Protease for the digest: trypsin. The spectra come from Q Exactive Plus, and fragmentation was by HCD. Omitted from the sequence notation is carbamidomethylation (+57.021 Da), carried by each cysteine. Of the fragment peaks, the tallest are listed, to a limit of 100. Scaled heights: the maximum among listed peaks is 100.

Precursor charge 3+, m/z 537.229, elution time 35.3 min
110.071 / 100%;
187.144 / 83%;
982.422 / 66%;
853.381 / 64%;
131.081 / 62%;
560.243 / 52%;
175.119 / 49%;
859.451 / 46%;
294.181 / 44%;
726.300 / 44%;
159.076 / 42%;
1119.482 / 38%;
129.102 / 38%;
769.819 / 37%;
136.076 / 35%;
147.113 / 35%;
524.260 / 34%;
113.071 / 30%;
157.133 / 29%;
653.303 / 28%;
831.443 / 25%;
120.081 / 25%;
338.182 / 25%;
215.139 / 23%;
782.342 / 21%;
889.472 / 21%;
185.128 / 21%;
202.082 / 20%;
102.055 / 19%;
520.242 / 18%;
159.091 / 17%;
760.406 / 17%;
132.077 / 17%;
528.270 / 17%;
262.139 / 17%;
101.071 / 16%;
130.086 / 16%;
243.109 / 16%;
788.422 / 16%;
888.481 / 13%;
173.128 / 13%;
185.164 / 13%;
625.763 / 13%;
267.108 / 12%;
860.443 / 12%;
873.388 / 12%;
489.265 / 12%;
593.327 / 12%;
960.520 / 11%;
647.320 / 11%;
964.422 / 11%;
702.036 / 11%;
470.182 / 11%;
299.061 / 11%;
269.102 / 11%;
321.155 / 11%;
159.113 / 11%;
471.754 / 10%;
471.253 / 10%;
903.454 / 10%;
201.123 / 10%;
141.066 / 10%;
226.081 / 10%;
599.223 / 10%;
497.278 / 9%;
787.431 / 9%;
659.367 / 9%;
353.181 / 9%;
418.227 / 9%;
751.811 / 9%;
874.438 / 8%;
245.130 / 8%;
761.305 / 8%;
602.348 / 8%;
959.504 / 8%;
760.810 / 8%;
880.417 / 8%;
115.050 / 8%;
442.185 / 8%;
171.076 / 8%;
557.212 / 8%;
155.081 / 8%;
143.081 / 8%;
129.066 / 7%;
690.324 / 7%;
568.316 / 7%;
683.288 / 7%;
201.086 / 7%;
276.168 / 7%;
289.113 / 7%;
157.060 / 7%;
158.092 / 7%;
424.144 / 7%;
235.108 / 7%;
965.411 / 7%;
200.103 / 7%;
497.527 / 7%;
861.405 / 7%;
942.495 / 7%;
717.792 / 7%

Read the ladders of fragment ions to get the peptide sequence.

Precursor at m/z 537.229 and 3+, hence neutral mass 1608.665 Da.

y ladder (C-terminus first), start = water + proton (19.018):
y1 175.119: +156.101 = R
y2 338.182: +163.063 = Y
y3 524.260: +186.078 = W
y4 653.303: +129.043 = E
y5 782.342: +129.039 = E
y6 853.381: +71.039 = A
y7 982.422: +129.041 = E
y8 1119.482: +137.060 = H
Between the last y ion and the whole peptide (MH+): 490.19 = an unread stretch

That gives {490.19}HEAEEWYR; these steps do not settle the rest.

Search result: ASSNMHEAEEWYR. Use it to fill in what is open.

490.19 = ASSNM (calculated 490.185)
The peptide's calculated mass is 1608.663 Da.

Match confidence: firm
Assigned peaks: immonium E = 102.055, immonium H = 110.071, a2 = 131.081, immonium Y = 136.076, b2-H2O = 141.066, y1-NH3 = 158.092, b2 = 159.076, immonium W = 159.091, y1 = 175.119, internal EA = 201.086, internal SN = 202.082, internal HE = 267.108, internal SSN = 289.113, y2-NH3 = 321.155, y2 = 338.182, b9-H2O²⁺ = 470.182, y3 = 524.260, y8²⁺ = 560.243, y9²⁺ = 625.763, y4 = 653.303, y11-NH3²⁺ = 717.792, y11²⁺ = 726.300, y12-H2O²⁺ = 760.810, y12-NH3²⁺ = 761.305, y12²⁺ = 769.819, y5 = 782.342, y6 = 853.381, y7-H2O = 964.422, y7 = 982.422, y8 = 1119.482